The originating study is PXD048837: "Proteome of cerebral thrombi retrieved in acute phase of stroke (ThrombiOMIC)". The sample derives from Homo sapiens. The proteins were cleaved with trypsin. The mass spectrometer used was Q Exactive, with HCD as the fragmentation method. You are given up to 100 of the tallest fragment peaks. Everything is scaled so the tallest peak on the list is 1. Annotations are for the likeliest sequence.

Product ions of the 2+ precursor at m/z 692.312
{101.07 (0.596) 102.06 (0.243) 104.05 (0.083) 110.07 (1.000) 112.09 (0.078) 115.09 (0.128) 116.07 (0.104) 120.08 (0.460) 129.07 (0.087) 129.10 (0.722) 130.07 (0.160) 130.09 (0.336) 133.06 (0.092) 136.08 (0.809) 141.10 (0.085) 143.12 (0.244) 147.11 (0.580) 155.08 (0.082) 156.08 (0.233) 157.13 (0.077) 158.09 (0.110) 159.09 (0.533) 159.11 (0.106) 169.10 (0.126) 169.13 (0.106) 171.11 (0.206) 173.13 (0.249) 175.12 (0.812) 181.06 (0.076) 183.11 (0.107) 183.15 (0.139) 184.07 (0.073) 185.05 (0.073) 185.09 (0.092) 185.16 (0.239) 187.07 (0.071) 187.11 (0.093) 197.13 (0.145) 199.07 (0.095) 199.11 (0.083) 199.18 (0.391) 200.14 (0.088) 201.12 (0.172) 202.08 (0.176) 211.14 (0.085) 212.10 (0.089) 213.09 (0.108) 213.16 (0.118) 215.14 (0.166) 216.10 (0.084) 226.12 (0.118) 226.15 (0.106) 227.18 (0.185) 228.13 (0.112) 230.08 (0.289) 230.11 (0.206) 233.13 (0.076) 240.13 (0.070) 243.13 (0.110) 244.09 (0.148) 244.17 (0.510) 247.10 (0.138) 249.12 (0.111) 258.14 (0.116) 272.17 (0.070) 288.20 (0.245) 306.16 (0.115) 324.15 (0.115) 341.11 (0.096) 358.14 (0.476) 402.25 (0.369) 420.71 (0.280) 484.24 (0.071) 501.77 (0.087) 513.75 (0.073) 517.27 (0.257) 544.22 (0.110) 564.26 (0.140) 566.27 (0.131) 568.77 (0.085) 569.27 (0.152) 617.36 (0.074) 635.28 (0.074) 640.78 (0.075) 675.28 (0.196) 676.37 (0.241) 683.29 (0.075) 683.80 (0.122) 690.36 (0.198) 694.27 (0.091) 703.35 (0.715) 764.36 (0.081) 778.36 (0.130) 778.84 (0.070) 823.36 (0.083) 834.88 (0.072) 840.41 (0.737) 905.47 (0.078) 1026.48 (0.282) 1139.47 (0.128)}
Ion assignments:
| m/z | ion |
|---|---|
| 175.12 | y1+ +R |
| 288.20 | y2+ +I |
| 402.25 | y3+ +N |
| 517.27 | y4+ +D |
| 703.35 | y5+ +W |
| 840.41 | y6+ +H |
| 420.71 | y6++ |
| 1026.48 | y7+ +W |
| 513.75 | y7++ |
| 230.08 | b2+ +ND |
| 358.14 | b3+ +Q |
| 544.22 | b4+ +W |
| 158.09 | y1-NH3+ |
| 569.27 | y8-NH3++ |
| 341.11 | b3-NH3+ |
| 202.08 | a2+ |
| 683.80 | parent-NH3++ |
| 101.07 | imm(Q) |
| 110.07 | imm(H) |
| 112.09 | imm(R-NH3) |
| 159.09 | imm(W) |
Possible identities:
1. NDQWHWDNIR: 99%
PTMs: none
Chemical formula: C61H82N20O18
Calculated mass: 1382.6116 Da
Share of listed intensity explained: 38%
Source protein: Rho-associated protein kinase 2 (ROCK2, O75116)
Protein positions: 356-365